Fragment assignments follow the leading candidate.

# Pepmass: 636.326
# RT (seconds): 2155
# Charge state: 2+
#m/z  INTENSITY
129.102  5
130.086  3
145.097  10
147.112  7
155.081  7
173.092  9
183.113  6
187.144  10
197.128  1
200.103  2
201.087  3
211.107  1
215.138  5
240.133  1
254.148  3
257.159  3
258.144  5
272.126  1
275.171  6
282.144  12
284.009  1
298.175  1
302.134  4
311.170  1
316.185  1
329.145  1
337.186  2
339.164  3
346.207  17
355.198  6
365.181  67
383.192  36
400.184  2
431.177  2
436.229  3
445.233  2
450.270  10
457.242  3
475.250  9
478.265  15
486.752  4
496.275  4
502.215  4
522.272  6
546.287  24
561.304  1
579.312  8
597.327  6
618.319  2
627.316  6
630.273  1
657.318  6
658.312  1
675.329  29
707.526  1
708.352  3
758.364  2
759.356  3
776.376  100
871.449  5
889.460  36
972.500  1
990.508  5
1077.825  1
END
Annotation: 147.11 -> y1 +K, 275.17 -> y2 +Q, 346.21 -> y3 +A, 475.25 -> y4 +E, 546.29 -> y5 +A, 675.33 -> y6 +E, 776.38 -> y7 +T, 889.46 -> y8 +L, 445.23 -> y8^2, 990.51 -> y9 +T, 211.11 -> b2 +[-17.0265]-QV, 282.14 -> b3 +A, 383.19 -> b4 +T, 496.28 -> b5 +L, 597.33 -> b6 +T, 129.10 -> y1-H2O, 130.09 -> y1-NH3, 257.16 -> y2-H2O, 258.14 -> y2-NH3, 457.24 -> y4-H2O, 657.32 -> y6-H2O, 758.36 -> y7-H2O, 759.36 -> y7-NH3, 871.45 -> y8-H2O, 436.23 -> y8-H2O^2, 972.50 -> y9-H2O, 486.75 -> y9-H2O^2, 522.27 -> y10-H2O^2, 365.18 -> b4-H2O, 478.27 -> b5-H2O, 579.31 -> b6-H2O, 708.35 -> b7-H2O, 183.11 -> a2, 254.15 -> a3, 355.20 -> a4, 627.32 -> parent-H2O^2, 145.10 -> int AT-CO, 155.08 -> int AT-H2O, 173.09 -> int AT, 187.14 -> int TL-CO, 197.13 -> int TL-H2O, 200.10 -> int AQ, 201.09 -> int EA, 215.14 -> int TL, 272.13 -> int AEA, 298.18 -> int TLT-H2O, 302.13 -> int TEA, 316.19 -> int TLT, 329.15 -> int EAQ, 400.18 -> int AEAQ, 431.18 -> int TEAE
Call: [-17.0265]-QVATLTEAEAQK
Confidence: firm, 99%
Runners-up: -
Species: Homo sapiens
Neutral mass: 1270.637 Da
Order not fixed by the main ion series: Q1-V2

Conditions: Sample species: Homo sapiens. Precursor fragmentation: HCD.